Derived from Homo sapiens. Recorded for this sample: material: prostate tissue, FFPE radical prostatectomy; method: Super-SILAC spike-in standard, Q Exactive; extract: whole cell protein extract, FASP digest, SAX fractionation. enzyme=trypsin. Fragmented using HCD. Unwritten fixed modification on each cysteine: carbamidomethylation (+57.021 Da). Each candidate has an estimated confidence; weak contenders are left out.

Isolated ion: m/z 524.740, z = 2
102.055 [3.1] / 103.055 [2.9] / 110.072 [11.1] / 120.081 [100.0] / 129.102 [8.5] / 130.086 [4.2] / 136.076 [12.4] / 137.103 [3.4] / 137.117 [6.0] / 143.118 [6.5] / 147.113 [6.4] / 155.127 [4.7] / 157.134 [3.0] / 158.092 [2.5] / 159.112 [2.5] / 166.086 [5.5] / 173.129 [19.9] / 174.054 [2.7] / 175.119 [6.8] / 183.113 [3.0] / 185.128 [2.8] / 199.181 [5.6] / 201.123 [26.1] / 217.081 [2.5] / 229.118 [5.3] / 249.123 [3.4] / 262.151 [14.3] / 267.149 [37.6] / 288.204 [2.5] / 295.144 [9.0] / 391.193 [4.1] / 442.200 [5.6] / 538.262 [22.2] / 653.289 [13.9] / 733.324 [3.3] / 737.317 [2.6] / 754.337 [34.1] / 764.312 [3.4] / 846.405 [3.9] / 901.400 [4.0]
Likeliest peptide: FFTN[+0.9840]FESR
How sure: 0.99
Modifications: deamidation on N4
Monoisotopic mass: 1047.4662 Da
Matched intensity: 63%
Source protein: Pyridoxine-5'-phosphate oxidase (PNPO, Q9NVS9)
Location: 109-116
Species: Homo sapiens
Measured neutral mass: 1047.465 Da
Order not fixed by the main ion series: none
Ions assigned: 175.119 -> y1; 262.151 -> y2; 391.193 -> y3; 538.262 -> y4; 653.289 -> y5; 754.337 -> y6; 901.400 -> y7; 295.144 -> b2; 158.092 -> y1-NH3; 737.317 -> y6-NH3; 442.200 -> y7-H2O 2+; 267.149 -> a2; 217.081 -> int TN[+0.9840]; 249.123 -> int FT; 102.055 -> immonium E; 120.081 -> immonium F